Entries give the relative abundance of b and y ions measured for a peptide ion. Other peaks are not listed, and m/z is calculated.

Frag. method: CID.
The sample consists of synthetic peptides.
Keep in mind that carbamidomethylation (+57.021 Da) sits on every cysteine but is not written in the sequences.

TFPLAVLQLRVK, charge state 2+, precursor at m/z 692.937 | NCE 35
246.181, 1% y2
249.123, 2% b2
346.176, 1% b3
402.282, 4% y3
428.292, 1% y7^2
459.260, 1% b4
463.811, 3% y8^2
515.366, 5% y4
520.353, 1% y9^2
530.297, 2% b5
568.879, 100% y10^2
570.350, 3% b10^2
629.366, 3% b6
642.414, 2% y11^2
643.425, 9% y5
742.450, 2% b7
756.509, 12% y6
855.577, 10% y7
870.508, 1% b8
926.615, 8% y8
983.592, 1% b9
1039.699, 2% y9
1136.751, 10% y10
1139.693, 5% b10
1238.762, 4% b11
1283.820, 1% y11

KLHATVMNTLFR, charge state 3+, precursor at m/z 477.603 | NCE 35
175.119, 16% y1
190.126, 1% b3^2
218.139, 2% y3^2
242.186, 5% b2
268.663, 4% y4^2
276.169, 10% b5^2
322.187, 30% y2
325.685, 23% y5^2
325.703, 23% b6^2
379.245, 11% b3
391.205, 100% y6^2
391.223, 100% b7^2
435.271, 39% y3
440.739, 16% y7^2
448.245, 24% b8^2
450.282, 19% b4
491.263, 5% y8^2
498.768, 23% b9^2
526.781, 4% y9^2
536.319, 32% y4
551.330, 11% b5
555.310, 18% b10^2
595.311, 8% y10^2
628.845, 9% b11^2
650.362, 84% y5
650.398, 84% b6
781.403, 30% y6
781.439, 30% b7
880.471, 3% y7
895.482, 4% b8
981.519, 1% y8
996.530, 1% b9
1052.556, 1% y9
1109.614, 1% b10
1302.699, 1% y11

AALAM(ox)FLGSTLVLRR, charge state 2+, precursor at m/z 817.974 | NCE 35
256.166, 13% b3
327.203, 14% b4
331.220, 9% y2
444.304, 21% y3
451.283, 12% y8^2
474.238, 17% b5
543.373, 21% y4
581.359, 60% y10^2
621.307, 19% b6
654.876, 15% y11^2
656.457, 24% y5
690.395, 42% y12^2
734.391, 44% b7
746.937, 61% y13^2
757.504, 44% y6
782.456, 44% y14^2
791.412, 45% b8
844.536, 17% y7
878.444, 8% b9
901.558, 58% y8
979.492, 21% b10
1014.642, 25% y9
1092.576, 32% b11
1161.710, 16% y10
1191.644, 6% b12
1304.728, 3% b13
1308.746, 2% y11
1379.783, 7% y12
1460.829, 100% b14

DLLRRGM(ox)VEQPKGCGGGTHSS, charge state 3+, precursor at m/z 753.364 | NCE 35
216.098, 1% y4^2
229.118, 1% b2
273.119, 1% y6^2
327.706, 4% b5^2
330.141, 7% y3
342.202, 1% b3
356.217, 2% b6^2
410.156, 1% y9^2
429.734, 4% b7^2
431.188, 2% y4
474.204, 2% y10^2
479.269, 3% b8^2
488.210, 5% y5
498.303, 5% b4
522.730, 2% y11^2
543.790, 26% b9^2
545.231, 8% y6
602.253, 9% y7
607.819, 23% b10^2
651.281, 16% y13^2
654.405, 12% b5
656.346, 18% b11^2
700.815, 32% y14^2
711.426, 20% b6
720.393, 100% b12^2
762.284, 5% y8
774.333, 5% y15^2
819.305, 14% y9
828.919, 5% b14^2
857.430, 14% b15^2
858.461, 11% b7
880.894, 10% y17^2
914.451, 18% b17^2
947.400, 7% y10
957.530, 18% b8
1015.486, 4% y19^2
1033.505, 13% b19^2
1044.453, 10% y11
1086.572, 2% b9
1172.511, 3% y12
1214.631, 1% b10
1301.554, 2% y13
1311.684, 1% b11
1400.622, 1% y14
1439.779, 1% b12
1496.800, 1% b13

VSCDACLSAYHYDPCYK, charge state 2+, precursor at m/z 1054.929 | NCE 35
310.176, 2% y2
347.138, 2% b3
462.165, 1% b4
470.207, 3% y3
533.202, 1% b5
567.260, 95% y4
573.240, 1% y8^2
608.758, 1% y9^2
632.758, 1% b11^2
652.274, 1% y10^2
682.286, 8% y5
693.233, 1% b6
714.290, 2% b12^2
771.803, 1% b13^2
788.832, 3% y12^2
806.317, 4% b7
820.329, 1% b14^2
824.350, 6% y13^2
845.350, 16% y6
881.864, 2% y14^2
893.349, 2% b8
961.879, 8% y15^2
964.386, 7% b9
982.409, 31% y7
1127.450, 2% b10
1145.472, 20% y8
1216.509, 10% y9
1264.509, 17% b11
1303.541, 23% y10
1416.625, 10% y11
1427.572, 11% b12
1542.599, 100% b13
1576.656, 6% y12
1639.652, 1% b14
1647.693, 3% y13
1762.720, 2% y14
1799.682, 2% b15
1922.751, 1% y15
1962.745, 1% b16

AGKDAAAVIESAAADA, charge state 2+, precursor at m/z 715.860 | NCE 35
257.161, 1% b3
276.119, 4% y3
347.156, 4% y4
372.188, 6% b4
399.229, 2% b9^2
418.193, 7% y5
443.225, 14% b5
505.225, 1% y6
507.267, 5% b11^2
514.262, 29% b6
578.304, 9% b13^2
585.299, 8% b7
634.268, 4% y7
651.830, 9% y14^2
671.336, 100% b15^2
680.341, 22% y15^2
684.367, 26% b8
747.352, 2% y8
797.452, 3% b9
846.420, 2% y9
917.457, 13% y10
926.494, 3% b10
988.495, 5% y11
1013.526, 24% b11
1059.532, 2% y12
1084.563, 23% b12
1155.600, 22% b13
1174.559, 1% y13
1226.638, 3% b14
1302.654, 1% y14
1359.675, 1% y15

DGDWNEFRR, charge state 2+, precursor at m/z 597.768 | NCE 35
173.056, 1% b2
175.119, 1% y1
288.083, 1% b3
304.169, 1% y4^2
331.220, 1% y2
361.191, 1% y5^2
454.230, 76% y6^2
474.162, 1% b4
478.288, 4% y3
510.712, 1% b8^2
511.744, 3% y7^2
540.255, 100% y8^2
607.331, 1% y4
717.247, 2% b6
721.374, 1% y5
864.316, 1% b7
907.453, 1% y6
1020.417, 3% b8
1022.480, 1% y7

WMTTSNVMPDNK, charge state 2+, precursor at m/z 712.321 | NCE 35
261.156, 12% y2
318.127, 7% b2
352.176, 1% y6^2
376.183, 2% y3
409.197, 2% y7^2
419.175, 5% b3
452.713, 1% y8^2
473.235, 83% y4
503.237, 2% y9^2
520.222, 2% b4
553.761, 4% y10^2
604.276, 28% y5
607.254, 2% b5
619.281, 3% y11^2
703.344, 100% y6
721.297, 1% b6
817.387, 10% y7
820.366, 11% b7
904.419, 13% y8
951.406, 25% b8
1005.467, 14% y9
1048.459, 1% b9
1106.515, 44% y10
1163.486, 9% b10
1237.555, 2% y11
1277.529, 20% b11

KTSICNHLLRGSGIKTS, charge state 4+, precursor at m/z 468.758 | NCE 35
159.095, 1% b3^2
168.100, 1% y3^2
207.098, 3% y2
230.150, 1% b2
253.153, 1% y5^2
269.156, 1% y8^3
281.138, 1% b7^3
295.652, 1% b5^2
306.850, 1% y9^3
317.182, 1% b3
318.832, 1% b8^3
325.179, 1% y7^2
335.193, 1% y3
344.545, 1% y10^3
390.231, 3% y11^3
403.230, 2% y8^2
408.561, 1% b10^3
421.203, 3% b7^2
427.568, 3% b11^3
428.246, 3% y12^3
430.266, 2% b4
448.277, 1% y4
475.586, 1% b13^3
477.745, 2% b8^2
481.589, 3% y13^3
505.298, 1% y5
513.280, 4% b14^3
516.314, 9% y10^2
519.284, 8% y14^3
534.287, 1% b9^2
555.979, 14% b15^3
581.977, 100% y16^3
584.844, 2% y11^2
589.661, 2% b16^3
590.297, 7% b5
592.330, 1% y6
612.338, 1% b10^2
640.848, 1% b11^2
641.865, 2% y12^2
649.352, 3% y7
684.364, 1% b12^2
704.340, 3% b6
712.875, 2% b13^2
721.880, 6% y13^2
769.417, 16% b14^2
778.422, 3% y14^2
805.453, 1% y8
821.938, 1% y15^2
833.464, 1% b15^2
841.398, 1% b7
872.462, 1% y16^2
918.537, 1% y9
954.483, 1% b8
1031.621, 1% y10
1067.567, 1% b9

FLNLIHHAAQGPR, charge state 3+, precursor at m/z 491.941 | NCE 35
165.100, 1% y3^2
175.119, 1% y1
229.130, 1% y4^2
261.160, 5% b2
264.648, 1% y5^2
272.172, 1% y2
300.167, 1% y6^2
329.193, 1% y3
368.696, 5% y7^2
369.719, 1% b6^2
375.203, 4% b3
437.226, 10% y8^2
438.248, 1% b7^2
457.252, 3% y4
473.767, 3% b8^2
493.768, 1% y9^2
509.285, 2% b9^2
528.289, 3% y5
550.310, 7% y10^2
573.314, 2% b10^2
599.326, 7% y6
601.371, 1% b5
601.825, 1% b11^2
607.331, 100% y11^2
650.352, 1% b12^2
663.873, 13% y12^2
736.385, 5% y7
738.430, 1% b6
873.444, 2% y8
875.489, 1% b7
946.526, 1% b8
986.528, 1% y9
1017.563, 1% b9

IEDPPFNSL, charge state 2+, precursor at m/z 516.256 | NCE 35
219.134, 71% y2
243.134, 26% b2
333.177, 58% y3
358.161, 100% b3
455.214, 56% b4
480.245, 64% y4
552.266, 15% b5
577.298, 41% y5
674.351, 80% y6
699.335, 58% b6
789.378, 10% y7
813.378, 58% b7
900.410, 68% b8
918.420, 15% y8

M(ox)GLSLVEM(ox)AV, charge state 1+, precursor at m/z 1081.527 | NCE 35
318.148, 3% b3
336.159, 3% y3
405.180, 1% b4
465.201, 13% y4
518.264, 8% b5
564.270, 17% y5
617.333, 35% b6
677.354, 9% y6
746.375, 27% b7
764.386, 29% y7
877.470, 5% y8
893.411, 30% b8
934.491, 1% y9
964.448, 100% b9

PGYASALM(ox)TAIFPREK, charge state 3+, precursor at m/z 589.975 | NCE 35
265.158, 1% y4^2
276.155, 1% y2
318.145, 12% b3
338.692, 7% y5^2
389.182, 17% b4
395.235, 7% y6^2
430.753, 4% y7^2
432.257, 6% y3
476.214, 7% b5
481.277, 27% y8^2
529.309, 49% y4
547.251, 10% b6
554.795, 11% y9^2
611.337, 9% y10^2
646.855, 11% y11^2
660.335, 15% b7
676.378, 47% y5
690.371, 37% y12^2
725.890, 66% y13^2
746.884, 4% b14^2
789.462, 50% y6
807.421, 81% y14^2
811.406, 5% b15^2
835.932, 100% y15^2
860.499, 10% y7
908.418, 4% b9
961.547, 16% y8
979.455, 12% b10
1092.539, 6% b11
1108.582, 2% y9
1221.666, 1% y10
1239.608, 1% b12